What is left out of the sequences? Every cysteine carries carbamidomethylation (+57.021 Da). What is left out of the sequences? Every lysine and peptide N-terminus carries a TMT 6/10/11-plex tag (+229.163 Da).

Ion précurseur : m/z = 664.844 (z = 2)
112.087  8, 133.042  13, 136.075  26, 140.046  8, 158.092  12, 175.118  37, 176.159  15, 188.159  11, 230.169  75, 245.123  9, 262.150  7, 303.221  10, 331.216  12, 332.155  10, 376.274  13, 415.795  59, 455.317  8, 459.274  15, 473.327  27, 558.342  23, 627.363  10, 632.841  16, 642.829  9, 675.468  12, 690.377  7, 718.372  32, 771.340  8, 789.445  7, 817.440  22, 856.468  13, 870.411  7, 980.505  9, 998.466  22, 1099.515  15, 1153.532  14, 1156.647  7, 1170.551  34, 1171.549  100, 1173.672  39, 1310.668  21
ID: TGAVCVYSSR - very high, 99%
PTMs: only the fixed ones
Interpreted peaks: 230.169: whole tag | 175.118: y1 | 718.372: b5 | 136.075: immonium Y | 558.342: b4 | 998.466: y9 | 817.440: b6 | 459.274: b3 | 133.042: immonium C(cam) | 331.216: b1 | 158.092: y1-17 | 303.221: a1 | 332.155: y3-17 | 980.505: b7 | 245.123: y2-17 | 112.087: immonium R-17 | 771.340: y6 | 262.150: y2 | 870.411: y7 | 789.445: a6 | 690.377: a5

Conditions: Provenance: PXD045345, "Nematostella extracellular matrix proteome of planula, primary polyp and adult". Derived from Nematostella vectensis. Sample conditions: material: decellularized mesoglea (extracellular matrix). The peptides result from digestion with trypsin. Instrument: Q Exactive.